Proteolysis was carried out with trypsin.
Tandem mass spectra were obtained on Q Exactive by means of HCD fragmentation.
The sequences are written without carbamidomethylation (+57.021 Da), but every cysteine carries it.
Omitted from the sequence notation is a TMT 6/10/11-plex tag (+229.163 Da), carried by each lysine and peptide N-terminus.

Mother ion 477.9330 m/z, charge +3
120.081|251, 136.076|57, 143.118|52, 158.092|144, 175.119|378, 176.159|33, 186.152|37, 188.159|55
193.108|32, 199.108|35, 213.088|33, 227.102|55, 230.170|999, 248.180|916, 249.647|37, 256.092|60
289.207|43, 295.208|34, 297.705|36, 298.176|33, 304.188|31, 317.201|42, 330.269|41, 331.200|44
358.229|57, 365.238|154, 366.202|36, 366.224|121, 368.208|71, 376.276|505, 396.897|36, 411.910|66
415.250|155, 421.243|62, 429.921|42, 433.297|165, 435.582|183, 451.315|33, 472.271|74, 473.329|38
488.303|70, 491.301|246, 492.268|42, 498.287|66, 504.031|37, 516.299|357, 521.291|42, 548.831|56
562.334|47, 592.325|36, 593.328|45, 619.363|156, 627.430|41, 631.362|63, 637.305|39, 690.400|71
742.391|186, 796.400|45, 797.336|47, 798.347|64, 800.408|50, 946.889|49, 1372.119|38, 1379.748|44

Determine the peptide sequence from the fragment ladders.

The neutral mass of the precursor (m/z 477.9330, 3+) is 1430.777 Da.

y ions read from the C-terminal end; the starting point is water plus a proton (19.018):
y1 376.276: +357.258 = K(+229.16)
y2 491.301: +115.025 = D
y3 562.334: +71.033 = A
y4 619.363: +57.029 = G
y5 690.400: +71.037 = A
The last y ion falls 741.38 short of MH+, which corresponds to a gap of unknown composition

With a proton (1.007) as the starting point, the b ladder from the N-terminus reads:
b2 415.250: +414.243 = a mass that would fit A + N, or G + Q, after taking off the terminal +229.16
b3 516.299: +101.049 = T
b5 742.391: +226.092 = a mass that would fit E + P

These steps get as far as <414.243>T<226.092>AGADK, leaving the gaps open.

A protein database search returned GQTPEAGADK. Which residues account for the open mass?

Gap 414.243 -> [TMT6plex]-GQ (414.243)
Gap 226.092 -> PE (226.095)
Peptide mass: 1430.777 Da (calculated).

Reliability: almost certain, 98%
Assignments: y1 376.28; y2 491.30; y3 562.33; y4 619.36; y5 690.40; b2 415.25; b3 516.30; b5 742.39; b3-18 498.29; b6-17 796.40; a3 488.30; cleaved tag 230.17